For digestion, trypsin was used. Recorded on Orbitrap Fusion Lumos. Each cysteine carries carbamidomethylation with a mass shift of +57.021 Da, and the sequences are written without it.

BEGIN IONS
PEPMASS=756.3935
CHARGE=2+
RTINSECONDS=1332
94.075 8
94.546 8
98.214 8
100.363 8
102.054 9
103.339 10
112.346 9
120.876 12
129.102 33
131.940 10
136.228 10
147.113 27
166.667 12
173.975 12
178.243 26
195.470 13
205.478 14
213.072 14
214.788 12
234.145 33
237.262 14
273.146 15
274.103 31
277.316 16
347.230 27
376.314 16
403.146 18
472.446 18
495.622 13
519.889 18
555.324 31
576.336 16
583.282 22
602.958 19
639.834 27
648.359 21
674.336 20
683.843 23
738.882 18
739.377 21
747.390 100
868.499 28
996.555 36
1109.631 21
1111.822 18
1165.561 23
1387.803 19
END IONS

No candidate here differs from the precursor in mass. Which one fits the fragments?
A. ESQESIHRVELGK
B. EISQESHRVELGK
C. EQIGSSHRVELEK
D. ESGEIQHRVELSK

(D)
Matched ions (b and y): 2 for A, 1 for B, 1 for C and 13 for D.

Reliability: 99%
Peak annotations: precursor-H2O++ = 747.390, y8 = 996.555, y2 = 234.145, y1-H2O = 129.102, b3 = 274.103, y9++ = 555.324, y7 = 868.499, y1 = 147.113, y3 = 347.230, b11++ = 639.834, b10 = 1165.561, b10++ = 583.282, y11++ = 648.359, y9 = 1109.631, b12-H2O++ = 674.336, b4 = 403.146, a1 = 102.054